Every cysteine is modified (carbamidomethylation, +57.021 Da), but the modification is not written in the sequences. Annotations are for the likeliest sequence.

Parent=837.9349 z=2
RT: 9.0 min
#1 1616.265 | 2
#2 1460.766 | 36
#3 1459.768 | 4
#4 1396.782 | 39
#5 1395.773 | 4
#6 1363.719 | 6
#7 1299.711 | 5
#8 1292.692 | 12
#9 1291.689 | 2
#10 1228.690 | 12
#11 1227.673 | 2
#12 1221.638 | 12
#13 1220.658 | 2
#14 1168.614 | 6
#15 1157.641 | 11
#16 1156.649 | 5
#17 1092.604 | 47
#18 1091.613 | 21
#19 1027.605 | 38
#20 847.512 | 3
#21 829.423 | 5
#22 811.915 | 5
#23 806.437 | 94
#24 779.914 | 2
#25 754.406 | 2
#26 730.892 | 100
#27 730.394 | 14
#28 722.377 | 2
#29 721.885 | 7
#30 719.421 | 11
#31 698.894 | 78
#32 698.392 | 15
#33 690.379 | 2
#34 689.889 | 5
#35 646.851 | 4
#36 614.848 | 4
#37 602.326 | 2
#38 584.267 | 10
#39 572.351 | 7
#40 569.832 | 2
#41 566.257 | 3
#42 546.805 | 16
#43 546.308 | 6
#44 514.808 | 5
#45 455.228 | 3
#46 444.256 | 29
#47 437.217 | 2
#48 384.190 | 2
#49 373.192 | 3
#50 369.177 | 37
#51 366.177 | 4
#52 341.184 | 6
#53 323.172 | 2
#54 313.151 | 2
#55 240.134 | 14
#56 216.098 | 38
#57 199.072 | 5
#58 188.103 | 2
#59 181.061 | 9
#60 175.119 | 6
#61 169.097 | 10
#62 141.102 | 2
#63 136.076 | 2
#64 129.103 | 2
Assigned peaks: 175.119: y1 | 444.256: y4 | 572.351: y5 | 719.421: y6 | 847.512: y7 | 1091.613: y9 | 546.308: y9^2+ | 1220.658: y10 | 1291.689: y11 | 1459.768: y13 | 730.394: y13^2+ | 216.098: b2 | 313.151: b3 | 384.190: b4 | 455.228: b5 | 584.267: b6 | 1027.605: y9-CH4SO | 1156.649: y10-CH4SO | 1395.773: y13-CH4SO | 698.392: y13-CH4SO^2+ | 721.885: y13-NH3^2+ | 199.072: b2-NH3 | 366.177: b4-H2O | 437.217: b5-H2O | 566.257: b6-H2O | 188.103: a2 | 829.423: p-NH3^2+ | 240.134: int. PAA | 369.177: int. PAAE | 373.192: int. PM(+15.99)K
Interpretation: SQPAAEPM(+15.99)KFKPATR
Reliability: 99%
Modifications: oxidation on M8
Formula: C73H119N21O22S
Mass error: -0.4 ppm
Explained intensity: 36%
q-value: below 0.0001
Protein: Senescence domain-containing protein (SMACR_00747, A0A8S8ZV82)
Position in protein: 302-316
Taxon: Sordaria macrospora
Order taken from the database: S1-Q2, P7-M8, P12-T14

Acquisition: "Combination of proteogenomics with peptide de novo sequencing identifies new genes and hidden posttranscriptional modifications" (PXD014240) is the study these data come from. Species of origin: Sordaria macrospora. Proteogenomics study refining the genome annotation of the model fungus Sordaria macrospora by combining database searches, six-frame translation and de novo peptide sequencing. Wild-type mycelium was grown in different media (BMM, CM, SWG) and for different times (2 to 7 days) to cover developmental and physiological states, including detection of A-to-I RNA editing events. The sample: strain: R19027 (wild type); genotype: wild type; genome: PRJNA391581; material: mycelium; time: 7 days; medium: BMM liquid medium; method: trypsin digestion, pH 8. Digest: trypsin.